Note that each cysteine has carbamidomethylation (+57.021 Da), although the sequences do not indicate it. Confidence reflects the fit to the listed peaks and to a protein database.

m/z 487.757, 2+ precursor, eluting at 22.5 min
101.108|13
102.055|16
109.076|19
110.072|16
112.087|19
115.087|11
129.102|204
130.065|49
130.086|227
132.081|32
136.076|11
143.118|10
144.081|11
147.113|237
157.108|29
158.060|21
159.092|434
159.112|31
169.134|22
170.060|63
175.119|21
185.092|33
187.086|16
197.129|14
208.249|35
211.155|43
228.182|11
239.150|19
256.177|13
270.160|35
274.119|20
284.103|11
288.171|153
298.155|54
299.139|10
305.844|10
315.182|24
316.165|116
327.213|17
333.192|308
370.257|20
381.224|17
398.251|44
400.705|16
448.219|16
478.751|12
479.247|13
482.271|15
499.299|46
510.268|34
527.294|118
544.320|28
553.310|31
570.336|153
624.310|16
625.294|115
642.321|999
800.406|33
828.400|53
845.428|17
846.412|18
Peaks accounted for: 101.108 (imm(K)) | 102.055 (imm(E)) | 112.087 (imm(R-NH3)) | 129.102 (y1-H2O) | 130.086 (y1-NH3) | 147.113 (y1) | 159.092 (imm(W)) | 228.182 (a2) | 239.150 (b2-NH3) | 256.177 (b2) | 315.182 (y2-H2O) | 316.165 (y2-NH3) | 327.213 (b3) | 333.192 (y2) | 370.257 (a4) | 381.224 (b4-NH3) | 398.251 (b4) | 448.219 (y3) | 478.751 (parent-H2O++) | 479.247 (parent-NH3++) | 499.299 (a5) | 510.268 (b5-NH3) | 527.294 (b5) | 624.310 (b6-H2O) | 625.294 (b6-NH3) | 642.321 (b6) | 800.406 (a7) | 828.400 (b7)
Assignment: RVAAEDWK
Assignment confidence: secure
Calculated mass: 973.4981 Da
Share of listed intensity explained: 75%
Observed mass: 973.499 Da
Residues the ladder does not order: R1-V2

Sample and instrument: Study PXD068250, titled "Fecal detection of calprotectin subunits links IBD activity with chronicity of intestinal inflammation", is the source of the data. Origin (species): Homo sapiens. The protease used was trypsin. The peptide ions were fragmented by HCD; the mass spectrometer was Orbitrap Eclipse.